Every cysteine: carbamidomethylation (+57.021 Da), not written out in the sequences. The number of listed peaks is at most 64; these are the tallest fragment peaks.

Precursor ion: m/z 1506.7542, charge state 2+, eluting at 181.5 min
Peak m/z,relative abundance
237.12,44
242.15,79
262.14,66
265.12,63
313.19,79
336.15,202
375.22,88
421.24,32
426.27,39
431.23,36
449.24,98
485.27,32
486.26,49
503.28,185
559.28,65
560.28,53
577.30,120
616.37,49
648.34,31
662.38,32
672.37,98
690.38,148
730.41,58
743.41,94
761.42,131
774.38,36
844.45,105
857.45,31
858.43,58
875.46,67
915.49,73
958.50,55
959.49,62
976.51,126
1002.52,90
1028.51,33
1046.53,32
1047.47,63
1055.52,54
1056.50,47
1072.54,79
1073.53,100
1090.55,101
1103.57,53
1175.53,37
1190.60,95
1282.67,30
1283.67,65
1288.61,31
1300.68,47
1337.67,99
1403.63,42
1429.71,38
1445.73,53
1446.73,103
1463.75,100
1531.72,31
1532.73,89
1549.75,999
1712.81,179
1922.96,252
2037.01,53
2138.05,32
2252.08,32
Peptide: TYALQLANTNPLYPDFSTSANNIQIDK (prob. 0.99)
Mods: none; Formula: C134H206N34O45; Calculated mass: 3011.4876 Da; Intensity explained: 91%; Cleavages seen: 22 of 26; Protein match: N-acetylgalactosamine kinase (GALK2, Q01415); Location: 76-102; Species: Homo sapiens; Measured neutral mass: 3011.494 Da; Residues the ladder does not order: T1-Y2, P11-L12, P14-D15, D26-K27
Matched peaks:
m/z 1549.75: y14
m/z 1922.96: y17
m/z 336.15: b3
m/z 503.28: y4
m/z 1712.81: y15
m/z 690.38: b6
m/z 761.42: b7
m/z 976.51: b9
m/z 577.30: b5
m/z 844.45: y7
m/z 1446.73: b13-NH3
m/z 1090.55: b10
m/z 1073.53: b10-NH3
m/z 1463.75: b13
m/z 1337.67: y12
m/z 672.37: b6-H2O
m/z 449.24: b4
m/z 1190.60: y11
m/z 743.41: b7-H2O
m/z 1002.52: y9
m/z 1532.73: y14-NH3
m/z 375.22: y3
m/z 313.19: ALQ internal
m/z 1072.54: b10-H2O
m/z 242.15: LQ internal
m/z 915.49: y8
m/z 875.46: b8
m/z 262.14: y2
m/z 559.28: b5-H2O
m/z 1283.67: b12-NH3
m/z 265.12: b2
m/z 959.49: b9-H2O+i
m/z 858.43: b8-NH3
m/z 730.41: y6
m/z 958.50: b9-H2O
m/z 560.28: b5-NH3
m/z 1103.57: y10
m/z 1445.73: b13-H2O
m/z 486.26: y4-NH3
m/z 616.37: y5
m/z 1300.68: b12
m/z 237.12: a2
m/z 426.27: ALQL internal
m/z 431.23: b4-H2O
m/z 662.38: a6
m/z 421.24: a4
m/z 485.27: y4-H2O
m/z 2138.05: y19
m/z 2252.08: y20
m/z 857.45: b8-H2O
m/z 1282.67: b12-H2O

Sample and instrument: Organism of origin: Homo sapiens. Recorded for this sample: material: prostate tissue (FFPE radical prostatectomy); extract: whole cell protein extract, SAX fractionated; method: Super-SILAC spike-in reference, Q Exactive. The enzyme used for digestion was trypsin. Peptide fragmentation: HCD.